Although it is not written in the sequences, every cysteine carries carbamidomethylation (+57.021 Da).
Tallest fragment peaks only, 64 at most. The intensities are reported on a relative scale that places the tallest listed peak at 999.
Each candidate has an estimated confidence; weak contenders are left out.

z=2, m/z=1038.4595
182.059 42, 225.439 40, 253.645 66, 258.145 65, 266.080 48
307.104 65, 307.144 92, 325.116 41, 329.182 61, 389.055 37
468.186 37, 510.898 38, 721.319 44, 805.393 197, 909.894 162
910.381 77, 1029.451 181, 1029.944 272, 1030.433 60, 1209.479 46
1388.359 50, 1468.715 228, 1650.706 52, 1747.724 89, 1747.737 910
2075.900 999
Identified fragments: {"307.14": "y2+", "805.39": "y6+", "1209.48": "y9+", "1650.71": "y14+", "1747.74": "y15+", "909.89": "y16++", "258.15": "b2+", "329.18": "b3+", "1029.45": "precursor-H2O++", "1029.94": "precursor-NH3++", "2075.90": "precursor+"}
Rank 1: EKAPGPSAECEDLRNDCK, probable, 90%
Modified residues: only the fixed ones
Formula: C82H134N26O33S2
Theoretical neutral mass: 2074.9048 Da
Precursor mass error: -0.2 ppm
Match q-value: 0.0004
Protein: ShKT domain-containing protein (NEMVEDRAFT_v1g241092, A7RW24)
Protein positions: 75-92
Protein's organism: Nematostella vectensis

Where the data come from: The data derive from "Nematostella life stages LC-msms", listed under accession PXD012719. The biological material was derived from Nematostella vectensis. The enzyme used for digestion was trypsin. Acquired on Q Exactive. Charge deconvolution was applied to those fragments whose charge was readable.